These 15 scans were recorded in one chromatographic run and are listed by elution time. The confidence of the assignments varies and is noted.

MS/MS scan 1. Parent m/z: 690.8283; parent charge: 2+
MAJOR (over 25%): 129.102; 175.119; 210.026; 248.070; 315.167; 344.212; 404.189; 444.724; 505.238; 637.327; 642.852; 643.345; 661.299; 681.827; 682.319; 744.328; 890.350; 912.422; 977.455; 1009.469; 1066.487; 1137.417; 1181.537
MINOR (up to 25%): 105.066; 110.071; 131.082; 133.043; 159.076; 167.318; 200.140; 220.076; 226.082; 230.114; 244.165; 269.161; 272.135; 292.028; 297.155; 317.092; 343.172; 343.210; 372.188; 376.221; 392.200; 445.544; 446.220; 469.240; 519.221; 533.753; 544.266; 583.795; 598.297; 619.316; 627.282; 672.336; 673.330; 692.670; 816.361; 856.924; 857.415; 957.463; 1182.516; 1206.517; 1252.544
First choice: KADGPPAPQDGGDR, probability 0.99
Formula: C56H89N19O22
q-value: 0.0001
Taxon: Rattus norvegicus
Residues whose order the peaks leave open: P6-A7, P8-Q9, G11-D13
Peak identities: 315.167 (b3), 404.189 (y4), 1066.487 (y11), 744.328 (y7), 175.119 (y1), 505.238 (y10²⁺), 682.319 (prec-NH3²⁺), 681.827 (prec-H2O²⁺), 912.422 (y9), 1009.469 (y10), 637.327 (b7), 1181.537 (y12), 977.455 (b10), 372.188 (b4), 1252.544 (y13), 1206.517 (b13), 200.140 (b2), 533.753 (y11²⁺), 619.316 (b7-H2O), 519.221 (y5), 297.155 (b3-H2O), 272.135 (y2-H2O), 469.240 (b5)

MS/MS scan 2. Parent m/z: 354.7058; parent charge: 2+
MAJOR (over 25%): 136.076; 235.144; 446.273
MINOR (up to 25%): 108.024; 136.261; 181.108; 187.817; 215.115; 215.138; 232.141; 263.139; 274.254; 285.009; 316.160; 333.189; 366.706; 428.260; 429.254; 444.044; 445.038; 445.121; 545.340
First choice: not identified

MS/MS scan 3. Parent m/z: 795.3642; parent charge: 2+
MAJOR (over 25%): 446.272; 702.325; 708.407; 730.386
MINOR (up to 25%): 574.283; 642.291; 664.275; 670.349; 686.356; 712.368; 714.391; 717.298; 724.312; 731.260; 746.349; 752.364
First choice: not identified

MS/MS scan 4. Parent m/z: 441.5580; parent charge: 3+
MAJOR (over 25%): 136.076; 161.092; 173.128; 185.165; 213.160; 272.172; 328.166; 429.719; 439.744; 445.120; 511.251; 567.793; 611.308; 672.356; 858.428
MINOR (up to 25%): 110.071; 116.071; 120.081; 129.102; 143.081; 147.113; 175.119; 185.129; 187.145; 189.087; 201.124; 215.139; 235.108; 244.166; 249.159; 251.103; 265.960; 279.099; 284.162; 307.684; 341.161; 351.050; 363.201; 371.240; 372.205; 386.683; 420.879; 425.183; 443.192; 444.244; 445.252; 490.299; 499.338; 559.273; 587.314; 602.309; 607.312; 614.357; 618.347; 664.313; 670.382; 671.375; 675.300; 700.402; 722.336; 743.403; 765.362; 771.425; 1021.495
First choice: unassigned

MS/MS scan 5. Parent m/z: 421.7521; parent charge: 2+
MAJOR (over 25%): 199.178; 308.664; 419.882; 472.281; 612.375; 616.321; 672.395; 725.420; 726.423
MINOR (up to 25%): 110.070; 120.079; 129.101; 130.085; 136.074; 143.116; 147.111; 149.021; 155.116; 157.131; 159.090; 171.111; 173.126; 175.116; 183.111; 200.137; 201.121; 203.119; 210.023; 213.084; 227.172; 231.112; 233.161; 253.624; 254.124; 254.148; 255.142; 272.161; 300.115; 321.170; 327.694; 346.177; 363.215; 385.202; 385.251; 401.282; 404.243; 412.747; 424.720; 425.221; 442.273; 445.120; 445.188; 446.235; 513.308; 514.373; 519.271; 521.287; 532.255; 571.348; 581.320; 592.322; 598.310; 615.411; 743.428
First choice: VMVAGPLR, probability 0.85; alternatively LIPDSIGK, probability 0.05
Another sequence also explains some of the peaks.
Formula: C37H67N11O9S
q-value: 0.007
Taxon: Rattus norvegicus
Residues whose order the peaks leave open: V1-M2, P6-L7
Peak identities, taking the likeliest candidate: 612.375 (y6), 203.119 (a2), 513.308 (y5), 231.112 (b2), 175.116 (y1), 442.273 (y4), 385.251 (y3)

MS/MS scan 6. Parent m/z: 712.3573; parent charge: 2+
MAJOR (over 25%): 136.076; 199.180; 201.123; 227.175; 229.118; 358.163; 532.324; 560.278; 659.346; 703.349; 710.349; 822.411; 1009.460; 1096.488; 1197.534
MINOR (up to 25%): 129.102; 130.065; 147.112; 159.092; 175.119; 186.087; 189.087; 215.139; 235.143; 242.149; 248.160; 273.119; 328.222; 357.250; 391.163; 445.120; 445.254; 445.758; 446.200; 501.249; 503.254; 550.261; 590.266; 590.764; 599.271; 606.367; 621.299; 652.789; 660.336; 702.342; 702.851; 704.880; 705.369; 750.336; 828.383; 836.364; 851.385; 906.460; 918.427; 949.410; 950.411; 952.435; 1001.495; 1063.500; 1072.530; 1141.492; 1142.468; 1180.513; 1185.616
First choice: unidentified

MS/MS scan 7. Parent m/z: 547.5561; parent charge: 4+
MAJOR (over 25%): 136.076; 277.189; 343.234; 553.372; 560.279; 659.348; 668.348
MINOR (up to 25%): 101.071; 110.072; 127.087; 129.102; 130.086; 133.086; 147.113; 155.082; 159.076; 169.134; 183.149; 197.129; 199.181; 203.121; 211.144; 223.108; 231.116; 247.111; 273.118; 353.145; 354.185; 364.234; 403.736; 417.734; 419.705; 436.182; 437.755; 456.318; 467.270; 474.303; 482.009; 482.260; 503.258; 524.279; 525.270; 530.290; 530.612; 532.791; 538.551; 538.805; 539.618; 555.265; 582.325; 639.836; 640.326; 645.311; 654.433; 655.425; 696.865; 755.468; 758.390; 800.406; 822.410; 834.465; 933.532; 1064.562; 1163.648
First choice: unknown

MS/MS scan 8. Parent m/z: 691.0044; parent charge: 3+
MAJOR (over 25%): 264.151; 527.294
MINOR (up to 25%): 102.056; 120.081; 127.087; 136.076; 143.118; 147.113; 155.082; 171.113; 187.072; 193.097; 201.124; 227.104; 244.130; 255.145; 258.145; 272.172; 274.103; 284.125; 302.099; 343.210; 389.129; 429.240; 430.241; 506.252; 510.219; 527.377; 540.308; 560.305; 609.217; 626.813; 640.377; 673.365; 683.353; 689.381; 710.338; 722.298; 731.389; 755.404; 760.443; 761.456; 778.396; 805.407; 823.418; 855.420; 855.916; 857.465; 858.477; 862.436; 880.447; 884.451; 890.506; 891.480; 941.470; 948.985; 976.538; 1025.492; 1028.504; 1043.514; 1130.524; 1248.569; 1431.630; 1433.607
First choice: GPEPETVIGYSGEDLPSAPR, probability 0.99
Formula: C90H139N23O33
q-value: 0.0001
Taxon: Rattus norvegicus
Residues whose order the peaks leave open: G1-P2, P4-E5, T6-V7, P19-R20
Peak identities: 527.294 (y5), 264.151 (y5²⁺), 136.076 (imm(Y)), 755.404 (y7), 941.470 (y9), 1028.504 (y10), 430.241 (y4), 640.377 (y6), 823.418 (b8), 1431.630 (b14), 710.338 (b7), 880.447 (b9), 1043.514 (b10), 389.129 (internal SGED), 884.451 (y8), 272.172 (y2), 302.099 (internal GED), 284.125 (b3), 155.082 (b2), 343.210 (y3), 227.104 (internal PE), 171.113 (internal IG), 862.436 (b9-H2O), 255.145 (y2-NH3), 1025.492 (b10-H2O), 102.056 (imm(E)), 143.118 (internal IG-CO), 127.087 (a2), 1130.524 (b11), 805.407 (b8-H2O), 274.103 (internal SGE), 510.219 (b5), 201.124 (internal TV), 187.072 (internal GE)

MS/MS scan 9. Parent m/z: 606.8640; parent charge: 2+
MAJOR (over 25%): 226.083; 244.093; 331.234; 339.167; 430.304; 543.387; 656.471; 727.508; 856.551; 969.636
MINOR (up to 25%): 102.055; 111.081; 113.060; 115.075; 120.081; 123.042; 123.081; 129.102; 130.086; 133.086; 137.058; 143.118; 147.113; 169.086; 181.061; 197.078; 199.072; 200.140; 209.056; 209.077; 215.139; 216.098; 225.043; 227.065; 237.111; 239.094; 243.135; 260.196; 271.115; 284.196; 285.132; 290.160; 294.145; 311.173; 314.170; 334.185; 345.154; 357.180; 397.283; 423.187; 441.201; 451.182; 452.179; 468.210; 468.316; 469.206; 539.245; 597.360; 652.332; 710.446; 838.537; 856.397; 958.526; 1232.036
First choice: GAVEEQLIIIK, probability 0.45
Peak identities: 727.508 (y6), 856.551 (y7), 339.167 (b4-H2O), 147.113 (y1), 468.210 (b5-H2O), 102.055 (imm(E)), 260.196 (y2), 838.537 (y7-H2O), 468.316 (internal QLII), 357.180 (b4), 200.140 (a3), 129.102 (y1-H2O), 130.086 (y1-NH3)

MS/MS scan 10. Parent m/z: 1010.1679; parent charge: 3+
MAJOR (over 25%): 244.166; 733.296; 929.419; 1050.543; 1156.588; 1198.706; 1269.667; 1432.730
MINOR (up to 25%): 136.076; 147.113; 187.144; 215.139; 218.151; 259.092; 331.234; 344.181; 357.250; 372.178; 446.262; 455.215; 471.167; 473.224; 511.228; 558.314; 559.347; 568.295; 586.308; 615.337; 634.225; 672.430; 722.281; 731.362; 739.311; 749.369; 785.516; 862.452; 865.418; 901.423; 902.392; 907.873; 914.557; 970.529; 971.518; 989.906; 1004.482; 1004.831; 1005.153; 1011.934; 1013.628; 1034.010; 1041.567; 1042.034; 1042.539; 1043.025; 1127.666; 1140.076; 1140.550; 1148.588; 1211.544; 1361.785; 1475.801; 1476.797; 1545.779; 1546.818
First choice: M(+15.99)ADHYVPVPGGANNNNYANVELILDIAK, probability 0.98
Formula: C133H206N36O43S
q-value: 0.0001
Taxon: Rattus norvegicus
Residues whose order the peaks leave open: M1-H4, P7-V8, P9-A12
Peak identities: 929.419 (b8), 733.296 (b6), 1050.543 (y20²⁺), 1198.706 (y11), 1432.730 (y27-NH3²⁺), 1042.539 (y20-NH3²⁺ M+1), 1127.666 (y10), 914.557 (y8), 559.347 (y5), 1042.034 (y20-NH3²⁺), 446.262 (y4), 1361.785 (y12), 785.516 (y7), 634.225 (b5), 672.430 (y6), 218.151 (y2), 1013.628 (y9), 865.418 (b8-CH4SO), 901.423 (a8), 1148.588 (y22²⁺), 1476.797 (y13 M+1), 511.228 (internal PGGANN), 1211.544 (b12), 147.113 (y1), 331.234 (y3), 1004.482 (prec-NH3³⁺), 136.076 (imm(Y)), 471.167 (b4), 1475.801 (y13), 1140.076 (y22-NH3²⁺)
Likely co-fragmented peptide: TLEELYLDANQIEELPK, charge 2, m/z 1009.52; its peaks: 215.139 (b2), 244.166 (y2), 344.181 (b3), 357.250 (y3), 473.224 (b4), 586.308 (b5), 615.337 (y5), 749.369 (b6), 862.452 (b7), 1156.588 (y10), 1269.667 (y11)

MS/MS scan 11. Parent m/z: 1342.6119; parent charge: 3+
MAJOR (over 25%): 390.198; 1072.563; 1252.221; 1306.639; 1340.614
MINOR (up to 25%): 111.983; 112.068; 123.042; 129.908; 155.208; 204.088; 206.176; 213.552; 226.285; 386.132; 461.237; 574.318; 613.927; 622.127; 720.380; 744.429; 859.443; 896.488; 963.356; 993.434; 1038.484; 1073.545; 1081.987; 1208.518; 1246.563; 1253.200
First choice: none found

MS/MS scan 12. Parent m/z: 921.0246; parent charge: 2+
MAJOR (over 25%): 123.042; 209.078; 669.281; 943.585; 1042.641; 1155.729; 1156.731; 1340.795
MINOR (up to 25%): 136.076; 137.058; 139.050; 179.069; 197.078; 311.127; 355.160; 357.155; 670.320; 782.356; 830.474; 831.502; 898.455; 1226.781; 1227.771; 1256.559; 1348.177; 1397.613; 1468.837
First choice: GESVQNALVLAELLSAVK, probability 0.90
Formula: C81H141N21O27
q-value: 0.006
Taxon: Rattus norvegicus
Residues whose order the peaks leave open: G1-V4, L10-K18
Peak identities: 943.585 (y9), 1042.641 (y10), 1340.795 (y13), 1156.731 (y11 M+1), 669.281 (b7-NH3), 1155.729 (y11), 355.160 (b4-H2O), 1226.781 (y12), 898.455 (b9), 1468.837 (y14), 782.356 (b8-NH3)

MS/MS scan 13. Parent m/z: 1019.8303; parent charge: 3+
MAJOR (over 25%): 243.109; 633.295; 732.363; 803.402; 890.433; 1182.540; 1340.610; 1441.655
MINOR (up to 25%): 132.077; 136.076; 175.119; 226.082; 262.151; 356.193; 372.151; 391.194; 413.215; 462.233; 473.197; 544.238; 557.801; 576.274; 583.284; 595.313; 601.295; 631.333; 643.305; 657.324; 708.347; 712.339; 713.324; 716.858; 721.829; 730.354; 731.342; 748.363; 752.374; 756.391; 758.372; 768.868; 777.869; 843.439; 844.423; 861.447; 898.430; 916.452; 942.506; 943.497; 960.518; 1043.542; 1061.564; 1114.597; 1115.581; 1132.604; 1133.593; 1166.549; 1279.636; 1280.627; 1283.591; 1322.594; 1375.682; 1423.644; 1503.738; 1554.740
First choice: unassigned

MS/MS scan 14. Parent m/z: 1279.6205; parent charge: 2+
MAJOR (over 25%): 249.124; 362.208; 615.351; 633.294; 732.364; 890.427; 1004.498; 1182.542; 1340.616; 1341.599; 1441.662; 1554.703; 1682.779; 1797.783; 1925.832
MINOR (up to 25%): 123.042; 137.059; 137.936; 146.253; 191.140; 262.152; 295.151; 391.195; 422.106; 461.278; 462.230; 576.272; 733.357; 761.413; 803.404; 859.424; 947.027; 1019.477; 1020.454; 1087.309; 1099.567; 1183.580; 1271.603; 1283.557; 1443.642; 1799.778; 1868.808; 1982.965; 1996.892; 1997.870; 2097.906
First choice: unknown

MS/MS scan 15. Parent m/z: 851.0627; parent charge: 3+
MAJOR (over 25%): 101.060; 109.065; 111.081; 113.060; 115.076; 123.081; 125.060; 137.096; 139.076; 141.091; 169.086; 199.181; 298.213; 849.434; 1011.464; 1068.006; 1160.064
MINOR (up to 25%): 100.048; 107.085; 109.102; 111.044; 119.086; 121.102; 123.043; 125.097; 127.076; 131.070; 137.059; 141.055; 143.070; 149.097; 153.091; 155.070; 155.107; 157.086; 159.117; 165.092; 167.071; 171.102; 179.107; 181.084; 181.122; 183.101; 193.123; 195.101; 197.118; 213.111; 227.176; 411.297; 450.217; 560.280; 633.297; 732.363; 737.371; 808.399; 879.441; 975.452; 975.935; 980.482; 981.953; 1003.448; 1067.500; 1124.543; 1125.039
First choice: no reliable match

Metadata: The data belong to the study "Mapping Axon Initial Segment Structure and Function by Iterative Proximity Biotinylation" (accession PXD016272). The specimen is from Rattus norvegicus. The study maps the proteome of the neuronal axon initial segment by proximity biotinylation in cultured rat hippocampal neurons. BirA* was fused to NF186, Ndel1 or Trim46 to target membrane, cytosolic and microtubule compartments, with a non-targeted mutant (NF186 lacking FIGQY) or a reversed fusion orientation as comparison. Biotinylated proteins were captured on streptavidin and quantified by spectral counts. The sample: strain: Sprague-Dawley; material: primary hippocampal neurons; extract: streptavidin pull-down of biotinylated proteins. The digesting enzyme was trypsin. Fragmentation mode: HCD.